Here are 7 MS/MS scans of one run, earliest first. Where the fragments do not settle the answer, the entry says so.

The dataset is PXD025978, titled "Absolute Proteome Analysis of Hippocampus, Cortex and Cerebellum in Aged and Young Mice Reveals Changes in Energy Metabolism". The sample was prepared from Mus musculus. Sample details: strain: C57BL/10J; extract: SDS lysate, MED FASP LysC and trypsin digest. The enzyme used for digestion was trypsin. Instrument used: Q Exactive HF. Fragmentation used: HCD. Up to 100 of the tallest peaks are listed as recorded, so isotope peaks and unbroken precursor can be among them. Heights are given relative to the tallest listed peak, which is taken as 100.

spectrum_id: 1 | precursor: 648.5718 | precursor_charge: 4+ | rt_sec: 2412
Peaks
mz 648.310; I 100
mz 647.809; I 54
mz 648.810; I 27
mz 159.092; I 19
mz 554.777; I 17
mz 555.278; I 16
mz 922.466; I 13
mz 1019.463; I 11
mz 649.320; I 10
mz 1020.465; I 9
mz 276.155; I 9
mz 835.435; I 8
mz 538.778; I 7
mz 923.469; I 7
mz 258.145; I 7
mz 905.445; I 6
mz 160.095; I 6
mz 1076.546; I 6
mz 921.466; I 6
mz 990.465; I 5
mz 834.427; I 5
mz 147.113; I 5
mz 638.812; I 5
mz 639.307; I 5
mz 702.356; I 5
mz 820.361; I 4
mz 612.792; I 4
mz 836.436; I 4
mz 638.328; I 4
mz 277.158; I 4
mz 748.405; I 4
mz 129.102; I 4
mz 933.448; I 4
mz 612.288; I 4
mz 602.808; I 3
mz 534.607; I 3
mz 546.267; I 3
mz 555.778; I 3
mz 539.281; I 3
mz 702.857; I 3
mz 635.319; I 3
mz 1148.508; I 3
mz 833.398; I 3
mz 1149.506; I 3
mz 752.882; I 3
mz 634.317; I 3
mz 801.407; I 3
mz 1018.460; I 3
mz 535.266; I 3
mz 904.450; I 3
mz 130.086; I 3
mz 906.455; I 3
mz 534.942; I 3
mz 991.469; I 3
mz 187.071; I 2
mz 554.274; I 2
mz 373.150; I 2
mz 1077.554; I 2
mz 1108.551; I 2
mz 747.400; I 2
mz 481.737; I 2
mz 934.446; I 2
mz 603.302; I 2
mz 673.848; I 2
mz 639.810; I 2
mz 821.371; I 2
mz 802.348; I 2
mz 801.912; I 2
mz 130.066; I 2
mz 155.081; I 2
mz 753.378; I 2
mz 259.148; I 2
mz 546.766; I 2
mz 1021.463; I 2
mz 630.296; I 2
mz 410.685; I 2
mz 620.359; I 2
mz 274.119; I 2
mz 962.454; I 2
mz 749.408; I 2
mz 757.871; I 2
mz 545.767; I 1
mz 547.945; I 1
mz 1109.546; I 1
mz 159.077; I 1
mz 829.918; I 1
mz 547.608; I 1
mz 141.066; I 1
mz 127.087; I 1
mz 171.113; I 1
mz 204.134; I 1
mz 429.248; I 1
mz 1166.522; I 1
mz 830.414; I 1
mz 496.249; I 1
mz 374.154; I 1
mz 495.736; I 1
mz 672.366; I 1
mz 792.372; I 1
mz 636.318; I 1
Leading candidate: GERGYP[Oxidation]GSIGPTGAAGAP[Oxidation]GPHGSVGPAGK (confidence 30%); else GERGYP[Oxidation]GSIGPTGAAGAPGPH[Oxidation]GSVGPAGK (confidence 20%); else GERGYP[Oxidation]GSIGPTGAAGAPGP[Oxidation]HGSVGPAGK (confidence 20%)
Peak assignments for the leading candidate: 538.778 [y12²⁺], 258.145 [y3-NH3], 905.445 [a9], 1076.546 [y12], 921.466 [y22-NH3²⁺], 990.465 [b10], 147.113 [y1], 702.356 [y17²⁺], 820.361 [b8], 638.328 [y15²⁺], 129.102 [y1-H2O], 933.448 [b9], 602.808 [y14²⁺], 534.607 [y19³⁺], 539.281 [y12²⁺ M+1], 702.857 [y17²⁺ M+1], 752.882 [y18²⁺], 634.317 [y28⁴⁺], 801.407 [y19²⁺], 535.266 [internal PHGSVG], 130.086 [y1-NH3], 906.455 [a9 M+1], 534.942 [y19³⁺ M+1], 991.469 [b10 M+1], 187.071 [b2], 1077.554 [y12 M+1], 934.446 [b9 M+1], 673.848 [y16²⁺], 821.371 [b8 M+1], 802.348 [b8-H2O], 801.912 [y19²⁺ M+1], 753.378 [y18²⁺ M+1], 259.148 [y3-NH3 M+1], 410.685 [b8²⁺], 159.077 [a2], 829.918 [y20²⁺], 204.134 [y2], 429.248 [y5], 830.414 [y20²⁺ M+1], 495.736 [b10²⁺], 672.366 [y8]

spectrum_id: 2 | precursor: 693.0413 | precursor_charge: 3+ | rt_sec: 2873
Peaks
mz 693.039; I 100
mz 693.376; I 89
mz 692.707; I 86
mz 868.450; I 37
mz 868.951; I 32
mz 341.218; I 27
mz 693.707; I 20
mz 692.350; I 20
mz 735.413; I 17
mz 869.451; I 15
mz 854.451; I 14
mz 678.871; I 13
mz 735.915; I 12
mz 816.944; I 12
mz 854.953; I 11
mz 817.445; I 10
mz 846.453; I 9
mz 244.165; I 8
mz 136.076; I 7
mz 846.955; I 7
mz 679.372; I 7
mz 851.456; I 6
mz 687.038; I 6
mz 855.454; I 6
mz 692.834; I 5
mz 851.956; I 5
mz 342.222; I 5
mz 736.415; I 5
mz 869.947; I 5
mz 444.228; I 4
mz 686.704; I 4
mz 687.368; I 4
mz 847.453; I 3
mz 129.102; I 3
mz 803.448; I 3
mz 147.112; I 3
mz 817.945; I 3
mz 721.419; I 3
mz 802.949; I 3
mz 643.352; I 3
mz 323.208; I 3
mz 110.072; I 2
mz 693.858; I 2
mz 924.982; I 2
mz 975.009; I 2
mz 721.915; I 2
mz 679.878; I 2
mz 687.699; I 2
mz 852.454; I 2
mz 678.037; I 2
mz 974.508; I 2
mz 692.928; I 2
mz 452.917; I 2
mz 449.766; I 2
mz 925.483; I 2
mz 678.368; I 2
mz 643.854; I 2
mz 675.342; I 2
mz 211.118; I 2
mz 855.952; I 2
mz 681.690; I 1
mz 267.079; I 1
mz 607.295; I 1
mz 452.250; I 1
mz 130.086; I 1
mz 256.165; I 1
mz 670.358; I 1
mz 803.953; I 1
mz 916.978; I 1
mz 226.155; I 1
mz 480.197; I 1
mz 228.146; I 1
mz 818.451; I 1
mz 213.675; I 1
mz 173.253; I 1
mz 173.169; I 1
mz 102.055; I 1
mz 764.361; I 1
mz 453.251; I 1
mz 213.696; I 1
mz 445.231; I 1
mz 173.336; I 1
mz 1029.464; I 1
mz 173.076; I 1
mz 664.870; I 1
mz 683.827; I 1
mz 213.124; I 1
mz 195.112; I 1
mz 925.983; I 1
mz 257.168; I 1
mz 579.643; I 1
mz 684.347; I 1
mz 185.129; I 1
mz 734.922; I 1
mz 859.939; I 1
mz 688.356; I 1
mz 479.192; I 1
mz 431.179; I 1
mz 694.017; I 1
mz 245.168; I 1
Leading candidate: ARAALTSARTTANAIYCPPK at M+1 (confidence 99%)
PTMs: none
Matched intensity: 80%
From protein: 26S proteasome non-ATPase regulatory subunit 11 (Psmd11, Q8BG32)
Residues whose order the peaks leave open: A1-R2, A3-R9, T10-N13
Peak assignments: 693.039 [precursor³⁺ M+1], 693.376 [precursor³⁺ M+2], 692.707 [precursor³⁺], 868.450 [b17²⁺], 868.951 [b17²⁺ M+1], 341.218 [y3], 693.707 [precursor³⁺ M+3], 735.413 [b15²⁺], 869.451 [b17²⁺ M+2], 678.871 [b14²⁺], 735.915 [b15²⁺ M+1], 816.944 [b16²⁺], 817.445 [b16²⁺ M+1], 244.165 [y2], 136.076 [imm Y], 679.372 [b14²⁺ M+1], 687.038 [precursor-H2O³⁺ M+1], 342.222 [y3 M+1], 736.415 [b15²⁺ M+2], 869.947 [b17²⁺ M+3], 444.228 [y4], 686.704 [precursor-H2O³⁺], 687.368 [precursor-H2O³⁺ M+2], 129.102 [y1-H2O], 147.112 [y1], 817.945 [b16²⁺ M+2], 643.352 [b13²⁺], 323.208 [y3-H2O], 924.982 [y18²⁺], 679.878 [b14²⁺ M+2], 687.699 [precursor-H2O³⁺ M+3], 449.766 [b9²⁺], 925.483 [y18²⁺ M+1], 643.854 [b13²⁺ M+1], 211.118 [b2-NH3], 267.079 [internal YC], 607.295 [y5], 130.086 [y1-NH3], 256.165 [internal AAL], 670.358 [b14-NH3²⁺], 916.978 [b18²⁺], 226.155 [y2-H2O], 228.146 [b2], 818.451 [b16²⁺ M+3], 445.231 [y4 M+1], 195.112 [internal PP], 925.983 [y18²⁺ M+2], 185.129 [internal AL], 859.939 [b17-NH3²⁺], 245.168 [y2 M+1]

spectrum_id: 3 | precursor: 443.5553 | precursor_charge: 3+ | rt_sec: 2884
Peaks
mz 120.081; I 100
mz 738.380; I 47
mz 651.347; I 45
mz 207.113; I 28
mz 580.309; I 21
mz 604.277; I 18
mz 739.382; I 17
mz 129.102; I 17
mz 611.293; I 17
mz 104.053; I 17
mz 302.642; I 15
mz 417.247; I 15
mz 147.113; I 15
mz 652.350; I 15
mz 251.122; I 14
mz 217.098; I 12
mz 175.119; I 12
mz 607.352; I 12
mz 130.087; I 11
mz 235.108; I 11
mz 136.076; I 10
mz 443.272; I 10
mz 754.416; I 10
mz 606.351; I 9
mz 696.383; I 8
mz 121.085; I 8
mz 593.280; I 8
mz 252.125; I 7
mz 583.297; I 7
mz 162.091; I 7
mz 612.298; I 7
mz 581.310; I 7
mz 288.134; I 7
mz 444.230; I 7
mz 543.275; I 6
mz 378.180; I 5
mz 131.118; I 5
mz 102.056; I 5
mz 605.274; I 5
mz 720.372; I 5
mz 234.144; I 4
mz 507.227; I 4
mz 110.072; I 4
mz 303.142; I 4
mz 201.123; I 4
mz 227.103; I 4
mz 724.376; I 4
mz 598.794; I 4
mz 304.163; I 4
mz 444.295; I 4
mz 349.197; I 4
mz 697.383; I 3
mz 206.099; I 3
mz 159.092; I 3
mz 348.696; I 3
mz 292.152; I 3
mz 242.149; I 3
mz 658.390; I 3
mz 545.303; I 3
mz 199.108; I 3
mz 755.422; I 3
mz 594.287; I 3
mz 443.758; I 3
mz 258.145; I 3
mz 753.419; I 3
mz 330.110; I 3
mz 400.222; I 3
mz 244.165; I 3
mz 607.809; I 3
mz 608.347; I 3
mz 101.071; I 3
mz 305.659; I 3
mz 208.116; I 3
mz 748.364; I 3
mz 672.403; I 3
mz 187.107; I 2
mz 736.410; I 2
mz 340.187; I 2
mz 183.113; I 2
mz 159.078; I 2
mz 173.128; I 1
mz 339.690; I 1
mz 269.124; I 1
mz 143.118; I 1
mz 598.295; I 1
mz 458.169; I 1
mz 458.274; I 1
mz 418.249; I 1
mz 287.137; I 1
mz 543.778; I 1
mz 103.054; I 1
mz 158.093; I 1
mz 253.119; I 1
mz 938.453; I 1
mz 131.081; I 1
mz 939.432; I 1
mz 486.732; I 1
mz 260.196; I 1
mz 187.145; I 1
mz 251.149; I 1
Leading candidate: FRGYSIPECQK at M+1 (confidence 99%)
PTMs: none
Matched intensity: 38%
Residues whose order the peaks leave open: F1-S5, C9-Q10
Peak assignments: 120.081 [imm F], 604.277 [y5], 129.102 [y1-H2O], 611.293 [b5], 302.642 [y5²⁺], 147.113 [y1], 130.087 [y1-NH3], 136.076 [imm Y], 696.383 [a6], 121.085 [imm F M+1], 593.280 [b5-H2O], 583.297 [a5], 612.298 [b5 M+1], 378.180 [y3], 102.056 [imm E], 507.227 [y4], 303.142 [y5²⁺ M+1], 724.376 [b6], 697.383 [a6 M+1], 594.287 [b5-H2O M+1], 258.145 [y2-NH3], 330.110 [internal PEC], 101.071 [imm Q], 340.187 [internal IPE], 458.169 [internal PECQ]

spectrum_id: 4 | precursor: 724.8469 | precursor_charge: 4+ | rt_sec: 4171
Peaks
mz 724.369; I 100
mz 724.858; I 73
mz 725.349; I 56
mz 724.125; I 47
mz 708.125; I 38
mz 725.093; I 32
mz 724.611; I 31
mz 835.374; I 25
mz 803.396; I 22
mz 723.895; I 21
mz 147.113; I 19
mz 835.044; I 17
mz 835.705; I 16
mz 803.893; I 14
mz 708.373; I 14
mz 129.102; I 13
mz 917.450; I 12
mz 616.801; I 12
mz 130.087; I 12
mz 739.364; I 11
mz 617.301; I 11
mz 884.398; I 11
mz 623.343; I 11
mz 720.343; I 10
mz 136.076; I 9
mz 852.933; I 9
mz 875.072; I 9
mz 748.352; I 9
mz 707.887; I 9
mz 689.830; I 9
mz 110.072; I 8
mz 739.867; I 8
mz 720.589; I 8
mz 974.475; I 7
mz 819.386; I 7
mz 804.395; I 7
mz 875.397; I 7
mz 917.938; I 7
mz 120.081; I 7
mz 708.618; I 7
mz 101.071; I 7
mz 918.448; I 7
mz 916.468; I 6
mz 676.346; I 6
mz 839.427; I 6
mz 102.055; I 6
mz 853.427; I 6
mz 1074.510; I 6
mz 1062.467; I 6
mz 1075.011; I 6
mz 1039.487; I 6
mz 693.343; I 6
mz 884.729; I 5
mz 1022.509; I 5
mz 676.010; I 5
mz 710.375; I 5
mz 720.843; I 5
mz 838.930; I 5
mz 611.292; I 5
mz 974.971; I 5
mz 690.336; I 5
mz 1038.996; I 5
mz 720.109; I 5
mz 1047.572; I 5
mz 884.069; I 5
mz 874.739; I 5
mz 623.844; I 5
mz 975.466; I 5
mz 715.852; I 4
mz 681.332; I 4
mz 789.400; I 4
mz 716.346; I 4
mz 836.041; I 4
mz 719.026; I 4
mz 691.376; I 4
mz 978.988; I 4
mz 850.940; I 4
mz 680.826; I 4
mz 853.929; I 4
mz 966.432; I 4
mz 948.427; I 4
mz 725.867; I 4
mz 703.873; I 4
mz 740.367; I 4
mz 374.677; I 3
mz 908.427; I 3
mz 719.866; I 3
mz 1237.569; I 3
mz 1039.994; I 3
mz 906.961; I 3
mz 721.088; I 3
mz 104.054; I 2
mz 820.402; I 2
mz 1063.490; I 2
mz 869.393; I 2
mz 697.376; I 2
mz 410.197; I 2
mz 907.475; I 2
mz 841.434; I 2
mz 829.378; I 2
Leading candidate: MMRARQYPWGTVQVENEAHCDFVK at M+1 (confidence 99%)
PTMs: none
Matched intensity: 38%
From protein: Septin-6 (Septin6, Q9R1T4)
Residues whose order the peaks leave open: M1-T11, C20-D21
Peak assignments: 835.374 [b21³⁺ M+1], 803.396 [b13²⁺], 147.113 [y1], 835.044 [b21³⁺], 835.705 [b21³⁺ M+2], 803.893 [b13²⁺ M+1], 129.102 [y1-H2O], 917.450 [b15²⁺], 130.087 [y1-NH3], 739.364 [b12²⁺], 884.398 [b22³⁺ M+1], 720.343 [precursor-NH3⁴⁺], 136.076 [imm Y], 852.933 [b14²⁺], 748.352 [y6], 689.830 [b11²⁺], 110.072 [imm H], 739.867 [b12²⁺ M+1], 720.589 [precursor-NH3⁴⁺ M+1], 974.475 [b16²⁺], 819.386 [y7], 804.395 [b13²⁺ M+2], 120.081 [imm F], 101.071 [imm Q], 102.055 [imm E], 853.427 [b14²⁺ M+1], 1074.510 [b18²⁺], 1062.467 [y9], 1075.011 [b18²⁺ M+1], 884.729 [b22³⁺ M+2], 720.843 [precursor-NH3⁴⁺ M+2], 611.292 [y5], 974.971 [b16²⁺ M+1], 690.336 [b11²⁺ M+1], 1038.996 [b17²⁺], 884.069 [b22³⁺], 975.466 [b16²⁺ M+2], 681.332 [b11-NH3²⁺], 836.041 [b21³⁺ M+3], 680.826 [b11-H2O²⁺], 853.929 [b14²⁺ M+2], 948.427 [y8], 740.367 [b12²⁺ M+2], 374.677 [y6²⁺], 721.088 [precursor-NH3⁴⁺ M+3], 104.054 [imm M], 410.197 [y7²⁺], 829.378 [y15-H2O²⁺]

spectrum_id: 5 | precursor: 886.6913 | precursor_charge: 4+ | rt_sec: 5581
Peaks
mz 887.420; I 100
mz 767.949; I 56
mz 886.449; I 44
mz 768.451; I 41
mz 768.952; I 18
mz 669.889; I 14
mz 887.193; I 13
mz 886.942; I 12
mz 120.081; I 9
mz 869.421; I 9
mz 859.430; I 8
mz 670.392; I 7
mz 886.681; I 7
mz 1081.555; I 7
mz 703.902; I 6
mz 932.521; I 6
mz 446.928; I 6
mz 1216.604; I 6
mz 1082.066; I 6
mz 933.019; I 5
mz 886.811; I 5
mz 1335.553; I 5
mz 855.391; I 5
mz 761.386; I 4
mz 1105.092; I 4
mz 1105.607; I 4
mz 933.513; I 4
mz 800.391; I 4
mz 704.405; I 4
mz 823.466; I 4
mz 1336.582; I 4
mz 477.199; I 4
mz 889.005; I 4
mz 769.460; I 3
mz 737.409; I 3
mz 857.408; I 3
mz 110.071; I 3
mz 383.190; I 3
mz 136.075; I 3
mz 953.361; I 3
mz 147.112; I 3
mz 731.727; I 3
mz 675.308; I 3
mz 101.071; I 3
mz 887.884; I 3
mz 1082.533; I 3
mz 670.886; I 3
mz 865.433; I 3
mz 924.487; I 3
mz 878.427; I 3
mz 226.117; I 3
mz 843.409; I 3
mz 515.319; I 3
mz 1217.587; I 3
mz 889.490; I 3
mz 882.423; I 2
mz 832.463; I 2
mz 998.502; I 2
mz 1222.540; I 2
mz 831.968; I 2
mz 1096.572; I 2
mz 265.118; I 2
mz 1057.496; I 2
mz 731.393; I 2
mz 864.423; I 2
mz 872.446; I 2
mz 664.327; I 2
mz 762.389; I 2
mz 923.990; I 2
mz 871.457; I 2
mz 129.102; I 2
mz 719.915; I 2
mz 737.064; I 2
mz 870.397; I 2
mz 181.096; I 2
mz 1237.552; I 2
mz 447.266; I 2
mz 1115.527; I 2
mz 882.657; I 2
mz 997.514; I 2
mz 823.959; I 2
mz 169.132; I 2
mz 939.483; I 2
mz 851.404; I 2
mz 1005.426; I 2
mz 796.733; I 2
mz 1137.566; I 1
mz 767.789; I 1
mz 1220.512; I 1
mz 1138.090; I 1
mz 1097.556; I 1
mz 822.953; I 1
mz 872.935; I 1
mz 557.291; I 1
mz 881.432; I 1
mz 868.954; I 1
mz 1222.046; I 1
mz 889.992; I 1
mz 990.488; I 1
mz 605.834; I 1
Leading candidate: TYET[Phospho]PPPSPGLDPTFSNQPVPPDAVRMVGIRK (confidence 65%); else TYETPPPS[Phospho]PGLDPTFSNQPVPPDAVRMVGIRK (confidence 20%)
From protein: MAGUK p55 subfamily member 2 (Mpp2, Q9WV34)
Peak assignments for the leading candidate: 767.949 [y14²⁺], 768.451 [y14²⁺ M+1], 768.952 [y14²⁺ M+2], 669.889 [y12²⁺], 120.081 [imm F], 670.392 [y12²⁺ M+1], 886.681 [precursor⁴⁺], 932.521 [y17²⁺], 446.928 [y12³⁺], 933.019 [y17²⁺ M+1], 1335.553 [b12], 855.391 [b8-H3PO4], 1105.092 [y20²⁺], 933.513 [y17²⁺ M+2], 823.466 [y15-NH3²⁺], 477.199 [b4-H3PO4], 889.005 [y16²⁺], 769.460 [y14²⁺ M+3], 383.190 [internal PGLD], 136.075 [imm Y], 953.361 [b8], 147.112 [y1], 675.308 [internal PTFSNQ], 101.071 [imm Q], 924.487 [y17-NH3²⁺ M+1], 226.117 [internal QP], 515.319 [y9²⁺], 882.423 [precursor-NH3⁴⁺], 832.463 [y15²⁺ M+1], 831.968 [y15²⁺], 1096.572 [y20-NH3²⁺], 265.118 [b2], 923.990 [y17-NH3²⁺], 129.102 [y1-H2O], 737.064 [y20³⁺], 1237.552 [b12-H3PO4], 447.266 [y12³⁺ M+1], 997.514 [y18-NH3²⁺], 1220.512 [b11]

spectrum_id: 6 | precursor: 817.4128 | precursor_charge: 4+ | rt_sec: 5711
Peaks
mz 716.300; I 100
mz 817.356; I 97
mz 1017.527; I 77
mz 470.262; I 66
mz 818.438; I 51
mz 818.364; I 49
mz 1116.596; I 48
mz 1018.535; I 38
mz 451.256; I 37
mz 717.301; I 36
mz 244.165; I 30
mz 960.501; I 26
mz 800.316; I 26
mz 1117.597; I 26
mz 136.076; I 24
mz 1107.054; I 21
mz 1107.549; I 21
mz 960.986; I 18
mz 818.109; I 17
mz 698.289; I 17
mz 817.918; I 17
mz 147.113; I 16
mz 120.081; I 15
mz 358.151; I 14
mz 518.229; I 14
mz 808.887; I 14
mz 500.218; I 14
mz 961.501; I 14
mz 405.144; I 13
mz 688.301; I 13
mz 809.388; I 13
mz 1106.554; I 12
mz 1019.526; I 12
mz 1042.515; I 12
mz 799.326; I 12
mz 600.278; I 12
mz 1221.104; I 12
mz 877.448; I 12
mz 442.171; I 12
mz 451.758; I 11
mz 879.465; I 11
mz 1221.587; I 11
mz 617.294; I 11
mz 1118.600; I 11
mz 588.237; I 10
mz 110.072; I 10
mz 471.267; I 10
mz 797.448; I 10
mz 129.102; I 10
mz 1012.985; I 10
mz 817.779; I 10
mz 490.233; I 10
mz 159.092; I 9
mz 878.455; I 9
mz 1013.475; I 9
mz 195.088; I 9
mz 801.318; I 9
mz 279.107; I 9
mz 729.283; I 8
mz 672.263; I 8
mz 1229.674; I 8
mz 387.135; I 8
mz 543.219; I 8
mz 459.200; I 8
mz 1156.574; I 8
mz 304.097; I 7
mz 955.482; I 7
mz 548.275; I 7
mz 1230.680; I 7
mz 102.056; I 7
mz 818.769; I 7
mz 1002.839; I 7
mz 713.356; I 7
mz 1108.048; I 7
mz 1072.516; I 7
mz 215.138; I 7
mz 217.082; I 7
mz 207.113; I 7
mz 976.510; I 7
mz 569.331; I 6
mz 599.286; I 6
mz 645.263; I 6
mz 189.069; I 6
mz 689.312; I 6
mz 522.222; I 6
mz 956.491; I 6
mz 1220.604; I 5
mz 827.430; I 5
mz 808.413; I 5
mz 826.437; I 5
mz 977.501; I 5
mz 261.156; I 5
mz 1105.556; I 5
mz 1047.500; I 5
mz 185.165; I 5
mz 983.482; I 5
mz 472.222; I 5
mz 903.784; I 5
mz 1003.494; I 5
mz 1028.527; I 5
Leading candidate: no peptide assigned

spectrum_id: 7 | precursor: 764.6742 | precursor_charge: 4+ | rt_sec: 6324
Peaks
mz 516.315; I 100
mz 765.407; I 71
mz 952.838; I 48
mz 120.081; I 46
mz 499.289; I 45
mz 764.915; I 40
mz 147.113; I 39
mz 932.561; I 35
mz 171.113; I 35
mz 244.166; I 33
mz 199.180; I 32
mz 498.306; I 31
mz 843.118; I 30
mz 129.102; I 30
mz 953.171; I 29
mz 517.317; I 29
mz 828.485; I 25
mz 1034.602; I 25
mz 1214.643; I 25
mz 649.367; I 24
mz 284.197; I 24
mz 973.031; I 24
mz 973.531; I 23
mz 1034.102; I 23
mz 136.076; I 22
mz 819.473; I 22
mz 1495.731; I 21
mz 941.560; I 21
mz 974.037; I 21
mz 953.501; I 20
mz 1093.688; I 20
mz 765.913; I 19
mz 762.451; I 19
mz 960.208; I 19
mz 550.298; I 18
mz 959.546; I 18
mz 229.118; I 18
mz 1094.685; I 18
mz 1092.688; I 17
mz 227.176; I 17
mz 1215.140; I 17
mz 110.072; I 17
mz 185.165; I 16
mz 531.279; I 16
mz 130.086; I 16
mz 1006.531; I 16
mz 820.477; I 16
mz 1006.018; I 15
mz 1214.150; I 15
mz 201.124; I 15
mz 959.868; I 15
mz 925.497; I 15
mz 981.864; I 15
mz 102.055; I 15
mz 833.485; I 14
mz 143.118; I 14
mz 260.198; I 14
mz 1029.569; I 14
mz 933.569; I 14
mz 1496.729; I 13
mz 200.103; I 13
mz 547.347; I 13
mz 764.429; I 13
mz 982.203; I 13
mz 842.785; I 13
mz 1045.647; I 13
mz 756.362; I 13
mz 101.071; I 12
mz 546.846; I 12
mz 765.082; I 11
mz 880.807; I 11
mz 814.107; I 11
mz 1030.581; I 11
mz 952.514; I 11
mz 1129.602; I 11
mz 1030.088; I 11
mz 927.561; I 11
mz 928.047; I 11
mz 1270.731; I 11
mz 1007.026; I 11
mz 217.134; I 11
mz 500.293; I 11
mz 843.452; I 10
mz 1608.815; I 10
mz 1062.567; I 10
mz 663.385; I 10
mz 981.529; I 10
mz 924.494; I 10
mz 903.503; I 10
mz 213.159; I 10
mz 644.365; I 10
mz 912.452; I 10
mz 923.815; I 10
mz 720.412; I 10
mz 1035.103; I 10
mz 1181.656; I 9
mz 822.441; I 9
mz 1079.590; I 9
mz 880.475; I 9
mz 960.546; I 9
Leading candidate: no confident match